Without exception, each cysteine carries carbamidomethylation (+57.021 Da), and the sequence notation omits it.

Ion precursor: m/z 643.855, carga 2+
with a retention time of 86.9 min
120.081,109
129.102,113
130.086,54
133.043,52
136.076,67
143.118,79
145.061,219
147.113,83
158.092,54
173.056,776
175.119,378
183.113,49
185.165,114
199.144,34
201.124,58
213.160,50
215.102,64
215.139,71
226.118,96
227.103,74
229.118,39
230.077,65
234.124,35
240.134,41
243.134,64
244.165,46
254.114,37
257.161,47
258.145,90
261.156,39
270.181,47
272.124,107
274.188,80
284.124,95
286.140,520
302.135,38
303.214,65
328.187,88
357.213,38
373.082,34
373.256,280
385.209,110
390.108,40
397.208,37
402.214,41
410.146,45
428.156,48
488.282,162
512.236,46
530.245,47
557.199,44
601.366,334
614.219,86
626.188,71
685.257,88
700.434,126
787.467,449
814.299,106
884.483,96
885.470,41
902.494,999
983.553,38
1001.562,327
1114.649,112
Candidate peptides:
1) [Carbamyl]-ELVDSVLDVVR, very high
PTMs: carbamylation on the N-terminus
Intensity explained: 73%
Backbone bonds with an ion: 10 of 10
Order taken from the database: none
Explained peaks:
175.119,y(1) +R
274.188,y(2) +V
373.256,y(3) +V
488.282,y(4) +D
601.366,y(5) +L
700.434,y(6) +V
787.467,y(7) +S
902.494,y(8) +D
1001.562,y(9) +V
1114.649,y(10) +L
173.056,b(1) +[Carbamyl]-E
286.140,b(2) +L
385.209,b(3) +V
158.092,y(1)-NH3
257.161,y(2)-NH3
884.483,y(8)-H2O
885.470,y(8)-NH3
983.553,y(9)-H2O
145.061,a(1)
258.145,a(2)
357.213,a(3)
185.165,internal-LV-CO
199.144,internal-VV
201.124,internal-LD-CO
213.160,internal-LV
215.102,internal-VD
229.118,internal-LD
284.124,internal-VDS-H2O
302.135,internal-VDS
328.187,internal-LVD

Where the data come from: The sample under study is from Homo sapiens. Experimental condition: clinical group: histologically normal; time: fetal; material: brain; extract: basic reversed-phase peptide fractionation; method: basic reversed-phase fractionation, LTQ Orbitrap Elite; fraction: 24. The method of fragmentation was HCD.